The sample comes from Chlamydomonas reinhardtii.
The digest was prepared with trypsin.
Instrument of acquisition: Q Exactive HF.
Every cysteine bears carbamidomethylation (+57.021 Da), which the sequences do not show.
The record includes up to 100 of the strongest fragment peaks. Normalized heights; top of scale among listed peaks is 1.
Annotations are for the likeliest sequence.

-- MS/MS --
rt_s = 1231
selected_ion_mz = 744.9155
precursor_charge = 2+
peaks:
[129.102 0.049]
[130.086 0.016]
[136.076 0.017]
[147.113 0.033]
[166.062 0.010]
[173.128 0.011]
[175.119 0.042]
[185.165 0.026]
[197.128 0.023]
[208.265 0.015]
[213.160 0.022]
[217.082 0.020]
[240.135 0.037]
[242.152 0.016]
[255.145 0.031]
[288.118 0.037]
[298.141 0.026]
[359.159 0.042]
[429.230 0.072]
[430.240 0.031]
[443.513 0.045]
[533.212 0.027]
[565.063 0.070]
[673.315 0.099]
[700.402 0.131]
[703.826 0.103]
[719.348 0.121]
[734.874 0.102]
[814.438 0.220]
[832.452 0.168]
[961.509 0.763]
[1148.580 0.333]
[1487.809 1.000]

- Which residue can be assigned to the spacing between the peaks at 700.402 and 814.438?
  Spacing 114.036 -> asparagine (N), residue mass 114.043.

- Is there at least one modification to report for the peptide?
  No modifications to list.

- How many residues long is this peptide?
  Its length is 14 residues.

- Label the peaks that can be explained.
  y1 (175.119); a2 (185.165); b2 (213.160); b4 (429.230); y4 (430.240); y7 (700.402); y8 (814.438); y9 (961.509)

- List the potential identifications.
  VIDTVFNAAKPASR
Probability correct: 99%
Lower-ranked matches: none close